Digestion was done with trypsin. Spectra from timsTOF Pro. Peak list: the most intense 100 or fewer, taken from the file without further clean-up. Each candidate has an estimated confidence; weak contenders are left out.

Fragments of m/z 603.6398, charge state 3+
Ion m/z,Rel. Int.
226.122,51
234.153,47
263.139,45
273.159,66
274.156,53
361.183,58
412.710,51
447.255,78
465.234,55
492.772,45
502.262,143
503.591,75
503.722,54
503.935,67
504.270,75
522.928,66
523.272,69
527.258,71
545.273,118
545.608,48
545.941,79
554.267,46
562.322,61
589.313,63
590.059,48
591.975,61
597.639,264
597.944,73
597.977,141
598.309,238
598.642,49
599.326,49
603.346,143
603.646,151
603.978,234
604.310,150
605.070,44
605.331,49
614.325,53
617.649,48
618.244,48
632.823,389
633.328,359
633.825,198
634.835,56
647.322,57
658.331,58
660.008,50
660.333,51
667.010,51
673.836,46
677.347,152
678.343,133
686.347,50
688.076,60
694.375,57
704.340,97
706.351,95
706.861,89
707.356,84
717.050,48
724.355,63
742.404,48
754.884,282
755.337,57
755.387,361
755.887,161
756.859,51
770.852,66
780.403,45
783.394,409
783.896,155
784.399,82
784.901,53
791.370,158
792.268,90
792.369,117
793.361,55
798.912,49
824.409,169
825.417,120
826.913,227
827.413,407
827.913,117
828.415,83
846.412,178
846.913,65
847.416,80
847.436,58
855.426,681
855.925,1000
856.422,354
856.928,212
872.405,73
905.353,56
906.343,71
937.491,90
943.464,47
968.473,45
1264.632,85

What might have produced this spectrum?
VGSGPFPTELFDETGKK - secure, 99%

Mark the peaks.
* 562.322 = y5
* 677.347 = y6
* 824.409 = y7
* 412.710 = y7++
* 937.491 = y8
* 1264.632 = y11
* 632.823 = y11++
* 706.351 = y12++
* 754.884 = y13++
* 783.394 = y14++
* 826.913 = y15++
* 855.426 = y16++
* 545.273 = b6
* 872.405 = b9
* 660.333 = y6-NH3
* 846.412 = y16-H2O++
* 226.122 = b3-H2O
* 527.258 = b6-H2O
* 597.639 = precursor-H2O+++
* 597.977 = precursor-H2O+++ isotope
* 598.309 = precursor-H2O+++ 2nd isotope
* 598.642 = precursor-H2O+++ 3rd isotope
* 633.328 = y11++ isotope
* 633.825 = y11++ 2nd isotope
* 755.387 = y13++ isotope
* 755.887 = y13++ 2nd isotope
* 783.896 = y14++ isotope
* 784.399 = y14++ 2nd isotope
* 784.901 = y14++ 3rd isotope
* 825.417 = y7 isotope
* 827.413 = y15++ isotope
* 827.913 = y15++ 2nd isotope
* 828.415 = y15++ 3rd isotope
* 846.913 = y16-H2O++ isotope
* 847.416 = y16-H2O++ 2nd isotope
* 855.925 = y16++ isotope
* 856.422 = y16++ 2nd isotope
* 856.928 = y16++ 3rd isotope

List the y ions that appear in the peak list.
y5, y6, y7, y8, y11, y12, y13, y14, y15 and y16.